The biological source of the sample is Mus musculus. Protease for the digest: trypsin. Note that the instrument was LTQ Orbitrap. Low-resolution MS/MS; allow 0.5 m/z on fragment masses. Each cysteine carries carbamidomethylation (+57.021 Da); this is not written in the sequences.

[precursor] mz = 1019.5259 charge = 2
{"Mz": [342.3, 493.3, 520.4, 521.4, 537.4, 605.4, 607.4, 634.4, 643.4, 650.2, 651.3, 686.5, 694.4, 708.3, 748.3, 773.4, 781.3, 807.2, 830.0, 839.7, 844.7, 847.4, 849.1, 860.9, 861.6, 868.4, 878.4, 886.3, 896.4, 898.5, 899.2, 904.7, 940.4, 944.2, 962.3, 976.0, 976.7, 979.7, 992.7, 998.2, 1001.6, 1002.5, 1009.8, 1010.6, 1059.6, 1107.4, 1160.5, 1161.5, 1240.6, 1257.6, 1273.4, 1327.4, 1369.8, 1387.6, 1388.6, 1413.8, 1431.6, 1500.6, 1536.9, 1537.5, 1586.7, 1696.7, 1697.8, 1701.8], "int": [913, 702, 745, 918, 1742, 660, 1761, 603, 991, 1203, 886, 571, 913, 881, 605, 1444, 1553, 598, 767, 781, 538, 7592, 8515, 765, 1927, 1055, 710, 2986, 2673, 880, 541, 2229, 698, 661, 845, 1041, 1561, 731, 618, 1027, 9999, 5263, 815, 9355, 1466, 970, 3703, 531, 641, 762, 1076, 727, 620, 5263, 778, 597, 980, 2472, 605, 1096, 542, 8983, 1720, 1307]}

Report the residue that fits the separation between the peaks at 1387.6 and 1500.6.
It works out to 113.0, which fits leucine or isoleucine (L/I) (residue mass 113.1).

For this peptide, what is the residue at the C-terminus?
Lysine (K)

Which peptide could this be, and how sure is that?
QNVPVINITYDSSPEEVK(+6)
How sure: near certain

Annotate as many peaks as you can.
342.3: b3
493.3: y4-NH3
521.4: y9-H2O^2 or b5-NH3
607.4: y5
634.4: b6-NH3
694.4: y6 or y12^2
748.3: b7-NH3
781.3: y7
849.1: y15^2
896.4: y8
898.5: y16^2
1010.6: precursor-H2O^2
1059.6: y9
1160.5: y10
1161.5: y10 isotope
1240.6: b11-NH3
1257.6: b11
1273.4: y11
1387.6: y12
1388.6: y12 isotope
1431.6: b13
1500.6: y13
1696.7: y15
1697.8: y15 isotope